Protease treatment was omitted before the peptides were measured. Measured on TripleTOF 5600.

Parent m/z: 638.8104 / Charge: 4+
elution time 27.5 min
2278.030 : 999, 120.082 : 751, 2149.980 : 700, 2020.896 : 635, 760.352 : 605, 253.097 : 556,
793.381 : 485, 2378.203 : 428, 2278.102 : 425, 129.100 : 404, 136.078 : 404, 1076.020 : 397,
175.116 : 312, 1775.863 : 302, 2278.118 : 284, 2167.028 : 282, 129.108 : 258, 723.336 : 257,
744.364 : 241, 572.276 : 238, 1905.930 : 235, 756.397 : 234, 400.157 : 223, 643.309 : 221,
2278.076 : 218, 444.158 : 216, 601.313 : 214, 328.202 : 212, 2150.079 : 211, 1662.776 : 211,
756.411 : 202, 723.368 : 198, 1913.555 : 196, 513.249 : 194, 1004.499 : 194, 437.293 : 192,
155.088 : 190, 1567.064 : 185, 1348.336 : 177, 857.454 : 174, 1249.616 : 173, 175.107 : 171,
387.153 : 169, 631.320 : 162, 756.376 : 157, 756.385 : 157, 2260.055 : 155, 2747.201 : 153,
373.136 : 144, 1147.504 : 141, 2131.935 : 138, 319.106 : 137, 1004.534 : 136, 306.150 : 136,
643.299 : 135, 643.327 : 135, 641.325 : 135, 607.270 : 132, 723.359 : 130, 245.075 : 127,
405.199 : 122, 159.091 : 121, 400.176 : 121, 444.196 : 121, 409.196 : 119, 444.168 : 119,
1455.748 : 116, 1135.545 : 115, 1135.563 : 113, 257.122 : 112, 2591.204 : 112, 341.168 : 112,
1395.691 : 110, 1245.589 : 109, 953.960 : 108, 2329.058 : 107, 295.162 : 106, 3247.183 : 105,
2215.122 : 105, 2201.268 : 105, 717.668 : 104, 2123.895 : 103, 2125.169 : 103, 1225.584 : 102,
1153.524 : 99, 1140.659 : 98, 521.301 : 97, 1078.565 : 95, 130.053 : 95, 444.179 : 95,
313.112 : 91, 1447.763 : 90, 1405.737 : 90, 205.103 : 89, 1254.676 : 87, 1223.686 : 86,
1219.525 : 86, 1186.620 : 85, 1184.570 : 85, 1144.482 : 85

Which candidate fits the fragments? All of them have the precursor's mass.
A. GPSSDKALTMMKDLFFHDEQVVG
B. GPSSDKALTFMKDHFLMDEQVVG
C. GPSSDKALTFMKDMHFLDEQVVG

B.

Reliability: 99%
Interpreted peaks: {"Imm-F": 120.082, "y2": 175.107, "int. DEQ": 373.136, "int. PSSD": 387.153, "int. DHF": 400.157, "b5": 444.168, "y5-H2O": 513.249, "b6": 572.276, "b7": 643.309, "b19 3+": 717.668, "b8": 756.385, "b20 3+": 760.352, "b21 3+": 793.381, "b9": 857.454, "b17 2+": 953.960, "b10": 1004.499, "b19 2+": 1076.020, "b11": 1135.545, "y20-NH3 2+": 1147.504, "b12-H2O": 1245.589, "b15": 1662.776, "b16": 1775.863, "b21": 2378.203}